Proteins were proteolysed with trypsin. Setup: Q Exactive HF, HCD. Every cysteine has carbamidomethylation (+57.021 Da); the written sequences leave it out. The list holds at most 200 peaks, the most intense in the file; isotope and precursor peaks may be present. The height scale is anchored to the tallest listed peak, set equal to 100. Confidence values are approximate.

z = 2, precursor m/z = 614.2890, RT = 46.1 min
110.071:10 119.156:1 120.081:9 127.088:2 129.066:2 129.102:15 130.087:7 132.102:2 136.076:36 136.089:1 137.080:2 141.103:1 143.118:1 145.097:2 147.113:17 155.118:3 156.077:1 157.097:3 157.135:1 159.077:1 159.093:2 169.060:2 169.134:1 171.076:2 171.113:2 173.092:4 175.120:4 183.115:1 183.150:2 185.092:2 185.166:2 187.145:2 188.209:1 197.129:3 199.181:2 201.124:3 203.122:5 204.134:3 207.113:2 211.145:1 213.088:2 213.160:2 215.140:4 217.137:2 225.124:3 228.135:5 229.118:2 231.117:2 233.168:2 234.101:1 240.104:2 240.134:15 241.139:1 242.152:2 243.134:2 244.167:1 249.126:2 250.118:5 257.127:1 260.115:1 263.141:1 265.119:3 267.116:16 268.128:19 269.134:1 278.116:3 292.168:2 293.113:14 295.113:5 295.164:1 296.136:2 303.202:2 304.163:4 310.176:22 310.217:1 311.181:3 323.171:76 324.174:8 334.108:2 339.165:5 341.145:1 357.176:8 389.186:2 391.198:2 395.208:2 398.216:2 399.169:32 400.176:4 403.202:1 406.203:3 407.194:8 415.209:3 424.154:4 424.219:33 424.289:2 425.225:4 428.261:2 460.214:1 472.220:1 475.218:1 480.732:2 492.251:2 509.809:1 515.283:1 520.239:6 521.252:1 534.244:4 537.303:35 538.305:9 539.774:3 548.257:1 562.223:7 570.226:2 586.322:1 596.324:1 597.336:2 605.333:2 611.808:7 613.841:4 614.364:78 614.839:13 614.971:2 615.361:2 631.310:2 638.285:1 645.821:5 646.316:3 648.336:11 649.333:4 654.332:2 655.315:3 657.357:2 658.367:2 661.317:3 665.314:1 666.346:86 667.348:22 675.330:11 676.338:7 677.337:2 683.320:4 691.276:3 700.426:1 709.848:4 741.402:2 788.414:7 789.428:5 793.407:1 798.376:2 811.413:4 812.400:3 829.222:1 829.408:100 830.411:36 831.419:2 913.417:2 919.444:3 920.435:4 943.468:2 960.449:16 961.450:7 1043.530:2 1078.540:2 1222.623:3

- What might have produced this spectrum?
  [Gln->pyro-Glu]-QGVMYEINYK
Assignment confidence: firm

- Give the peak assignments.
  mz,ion
129.102,y1-H2O
130.087,y1-NH3
136.076,imm(Y)
137.080,imm(Y) M+1
147.113,y1
157.097,int. GV
169.060,b2
203.122,int. VM-CO
215.140,int. EI-CO
225.124,int. EI-H2O
228.135,int. IN
231.117,int. VM
240.134,a3
241.139,a3 M+1
243.134,int. EI
250.118,b3-H2O
265.119,int. YE-CO
267.116,int. MY-CO
268.128,b3
269.134,b3 M+1
292.168,y2-H2O
293.113,int. YE
295.113,int. MY
310.176,y2
311.181,y2 M+1
339.165,int. EIN-H2O
357.176,int. EIN
391.198,int. INY
399.169,b4
400.176,b4 M+1
406.203,y6-H2O^2+
407.194,y3-NH3
415.209,y6^2+
424.154,int. MYE
424.219,y3
425.225,y3 M+1
480.732,y7^2+
520.239,int. YEIN
521.252,y8-H2O^2+
537.303,y4
538.305,y4 M+1
648.336,y5-H2O
666.346,y5
667.348,y5 M+1
691.276,b6
829.408,y6
830.411,y6 M+1
831.419,y6 M+2
960.449,y7
961.450,y7 M+1

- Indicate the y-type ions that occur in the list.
  y1, y2, y3, y4, y5, y6 and y7.